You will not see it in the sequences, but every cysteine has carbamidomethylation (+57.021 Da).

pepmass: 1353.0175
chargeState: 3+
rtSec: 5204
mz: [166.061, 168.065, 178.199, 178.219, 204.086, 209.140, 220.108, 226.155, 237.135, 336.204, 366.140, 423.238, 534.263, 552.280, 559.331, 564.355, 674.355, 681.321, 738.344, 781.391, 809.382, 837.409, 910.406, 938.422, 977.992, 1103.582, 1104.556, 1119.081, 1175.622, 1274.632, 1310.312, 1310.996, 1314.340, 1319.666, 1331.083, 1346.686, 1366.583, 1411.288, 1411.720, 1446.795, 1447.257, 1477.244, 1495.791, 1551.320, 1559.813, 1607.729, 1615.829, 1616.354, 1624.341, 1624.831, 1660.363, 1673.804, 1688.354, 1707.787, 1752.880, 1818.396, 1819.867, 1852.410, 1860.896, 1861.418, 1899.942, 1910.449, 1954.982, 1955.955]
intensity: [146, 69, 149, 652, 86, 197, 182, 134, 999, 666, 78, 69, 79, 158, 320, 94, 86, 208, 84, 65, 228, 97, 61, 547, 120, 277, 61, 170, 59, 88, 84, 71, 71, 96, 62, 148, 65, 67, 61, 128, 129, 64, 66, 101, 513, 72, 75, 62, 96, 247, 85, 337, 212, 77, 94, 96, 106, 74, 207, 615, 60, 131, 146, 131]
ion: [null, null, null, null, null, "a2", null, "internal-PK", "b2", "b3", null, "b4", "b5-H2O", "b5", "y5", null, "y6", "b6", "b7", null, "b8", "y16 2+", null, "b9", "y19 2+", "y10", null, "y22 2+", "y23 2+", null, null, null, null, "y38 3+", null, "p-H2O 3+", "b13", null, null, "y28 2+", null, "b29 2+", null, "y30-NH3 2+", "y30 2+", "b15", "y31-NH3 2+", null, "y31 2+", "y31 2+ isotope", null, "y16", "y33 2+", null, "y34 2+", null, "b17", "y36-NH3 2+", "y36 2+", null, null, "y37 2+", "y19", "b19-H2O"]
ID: VHVSEEGAEPEAMLQVLGPKPALPAGTEDTAKEDAANRK with an M+1 precursor [90%]
Modifications: none
Molecular formula: C173H283N49O61S
Explained intensity: 69%
Measured neutral mass: 4056.031 Da (M+1 peak)
Order taken from the database: P10-E11, A12-M13, L14-Q15, G18-K20, P21-L23, P24-D29, T30-E33, A35-K39

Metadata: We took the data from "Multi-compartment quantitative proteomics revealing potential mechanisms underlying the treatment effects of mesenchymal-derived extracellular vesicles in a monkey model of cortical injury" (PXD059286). This sample is of Macaca mulatta origin. Experimental condition: material: depleted plasma; health: cortical injury of primary motor cortex; time: 14 days after injury (before second infusion). The enzyme used for digestion was trypsin. How were the spectra acquired? On Orbitrap Fusion Lumos, using HCD.